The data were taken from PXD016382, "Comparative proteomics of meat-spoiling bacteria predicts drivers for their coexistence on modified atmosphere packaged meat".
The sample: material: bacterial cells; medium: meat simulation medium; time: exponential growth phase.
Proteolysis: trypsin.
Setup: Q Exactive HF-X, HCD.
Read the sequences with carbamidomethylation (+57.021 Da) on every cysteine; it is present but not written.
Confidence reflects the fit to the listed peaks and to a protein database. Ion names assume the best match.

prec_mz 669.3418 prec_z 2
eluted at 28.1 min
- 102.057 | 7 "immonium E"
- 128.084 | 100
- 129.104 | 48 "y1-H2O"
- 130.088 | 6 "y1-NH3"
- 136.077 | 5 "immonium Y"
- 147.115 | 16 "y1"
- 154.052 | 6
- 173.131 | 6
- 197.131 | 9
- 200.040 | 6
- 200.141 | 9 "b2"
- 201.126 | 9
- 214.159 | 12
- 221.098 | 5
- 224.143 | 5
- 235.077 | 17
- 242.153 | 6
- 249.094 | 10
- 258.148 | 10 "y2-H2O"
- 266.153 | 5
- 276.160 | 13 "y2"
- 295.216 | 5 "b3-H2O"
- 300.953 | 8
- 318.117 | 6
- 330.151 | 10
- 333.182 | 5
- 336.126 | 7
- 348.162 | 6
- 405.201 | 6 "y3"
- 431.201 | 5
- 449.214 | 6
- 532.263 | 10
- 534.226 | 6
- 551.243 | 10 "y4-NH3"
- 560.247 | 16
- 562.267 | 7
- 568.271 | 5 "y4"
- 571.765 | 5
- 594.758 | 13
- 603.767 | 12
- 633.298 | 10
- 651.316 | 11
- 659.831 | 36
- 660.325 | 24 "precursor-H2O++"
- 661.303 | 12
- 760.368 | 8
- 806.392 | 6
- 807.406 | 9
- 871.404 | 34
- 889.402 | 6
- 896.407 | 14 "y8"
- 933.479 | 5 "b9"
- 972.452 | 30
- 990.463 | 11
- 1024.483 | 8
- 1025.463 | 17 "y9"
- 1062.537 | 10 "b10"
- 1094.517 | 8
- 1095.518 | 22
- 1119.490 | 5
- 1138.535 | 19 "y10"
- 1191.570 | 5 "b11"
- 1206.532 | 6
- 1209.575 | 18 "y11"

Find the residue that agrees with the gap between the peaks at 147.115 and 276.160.
It works out to 129.045, which fits glutamate (E) (residue mass 129.043).

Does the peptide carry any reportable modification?
Negative.

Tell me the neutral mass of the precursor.
1336.669 Da, from (m/z − 1.00728) × 2.

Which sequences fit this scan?
1. KALEGEAAYEEK (prob. 0.99)

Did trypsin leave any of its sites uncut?
Missed after K1; count 1.